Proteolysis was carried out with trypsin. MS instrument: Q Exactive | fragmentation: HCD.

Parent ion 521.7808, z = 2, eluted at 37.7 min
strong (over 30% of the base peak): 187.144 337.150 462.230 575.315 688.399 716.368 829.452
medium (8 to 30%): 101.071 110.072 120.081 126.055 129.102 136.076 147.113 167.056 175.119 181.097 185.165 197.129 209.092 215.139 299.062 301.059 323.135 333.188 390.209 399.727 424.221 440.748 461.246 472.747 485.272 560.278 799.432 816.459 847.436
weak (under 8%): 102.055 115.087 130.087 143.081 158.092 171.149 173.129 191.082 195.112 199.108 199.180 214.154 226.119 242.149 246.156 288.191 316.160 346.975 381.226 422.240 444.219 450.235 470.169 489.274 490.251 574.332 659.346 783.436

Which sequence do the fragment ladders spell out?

Given a precursor m/z of 521.7808 and a charge of 2+, the neutral mass equals 1041.547 Da.

Start at 19.018 (water plus a proton) and follow the y series from the C-terminus:
y1 175.119: +156.101 = R
y2 246.156: +71.037 = A
y3 333.188: +87.032 = S
y4 462.230: +129.042 = E
y5 575.315: +113.085 = L/I
y6 688.399: +113.084 = L/I
y7 816.459: +128.060 = Q
Last y ion to whole peptide (MH+): 226.10 = perhaps E + P (order unknown)

That gives {226.10}QLLESAR; these steps do not settle the rest. L stands for leucine or isoleucine, which have the same mass.

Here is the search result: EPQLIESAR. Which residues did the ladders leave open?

Gap 226.10 -> EP (226.095)
Its calculated mass is 1041.545 Da, and the precursor gives 1041.547.

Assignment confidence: high, 99%
Fragment matches:
175.119: y1+
246.156: y2+
333.188: y3+
462.230: y4+
575.315: y5+
688.399: y6+
816.459: y7+
158.092: y1-NH3+
316.160: y3-NH3+
444.219: y4-H2O+
799.432: y7-NH3+
399.727: y7-H2O++
209.092: b2-H2O+
337.150: b3-H2O+
450.235: b4-H2O+
102.055: a1+
199.108: a2+
214.154: internal QL-CO
226.119: internal PQ
242.149: internal QL
101.071: immonium Q